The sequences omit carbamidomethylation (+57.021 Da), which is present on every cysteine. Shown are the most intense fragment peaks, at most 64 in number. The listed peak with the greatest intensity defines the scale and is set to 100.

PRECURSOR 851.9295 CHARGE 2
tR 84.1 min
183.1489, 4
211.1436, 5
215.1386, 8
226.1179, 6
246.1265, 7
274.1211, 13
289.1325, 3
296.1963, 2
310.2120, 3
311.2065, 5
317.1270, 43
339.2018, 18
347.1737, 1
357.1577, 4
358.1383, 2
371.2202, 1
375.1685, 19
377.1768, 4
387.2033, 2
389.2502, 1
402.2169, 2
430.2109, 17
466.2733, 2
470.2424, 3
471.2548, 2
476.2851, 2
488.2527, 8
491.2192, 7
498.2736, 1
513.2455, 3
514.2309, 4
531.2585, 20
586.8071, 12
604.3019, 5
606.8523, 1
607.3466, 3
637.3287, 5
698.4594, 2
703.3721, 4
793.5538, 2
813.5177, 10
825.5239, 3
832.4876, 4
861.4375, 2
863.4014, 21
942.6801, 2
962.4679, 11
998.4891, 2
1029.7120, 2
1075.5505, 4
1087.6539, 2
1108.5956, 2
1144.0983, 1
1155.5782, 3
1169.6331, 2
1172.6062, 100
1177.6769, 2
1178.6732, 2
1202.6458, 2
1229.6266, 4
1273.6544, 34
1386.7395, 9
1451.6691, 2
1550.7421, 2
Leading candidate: [Carbamyl]-LCITPLVCVLNSDR
Confidence: near certain
Modifications: carbamylation on the N-terminus | Theoretical neutral mass: 1701.8542 Da | Matched intensity: 77% | Bond coverage: 10 of 13 | From protein: Schlafen family member 5 (SLFN5, Q08AF3) | Protein positions: 488-501 | Organism: Homo sapiens | Measured neutral mass: 1701.844 Da | Order not fixed by the main ion series: L1-C2, S12-R14
Assignments: internal-PL-28 183.1489, internal-PL 211.1436, internal-IT 215.1386, internal-CI-28 246.1265, internal-CI 274.1211, a2 289.1325, internal-PLV 310.2120, b2 317.1270, internal-CIT-18 357.1577, internal-CIT 375.1685, y3 377.1768, a3 402.2169, b3 430.2109, internal-PLVC 470.2424, y4 491.2192, b4-18 513.2455, b4 531.2585, y10(2+) 586.8071, y5 604.3019, y11(2+) 637.3287, y6 703.3721, y7 863.4014, y8 962.4679, y9 1075.5505, y10-17 1155.5782, y10 1172.6062, y11 1273.6544, y12 1386.7395

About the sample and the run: The sample was obtained from Homo sapiens. Recorded for this sample: strain: BT-474; material: cultured breast cancer cells; extract: full proteome, hydrophilic strong anion exchange fractionation; fraction: 5. Proteins were subjected to digestion with trypsin. The fragments were produced by HCD.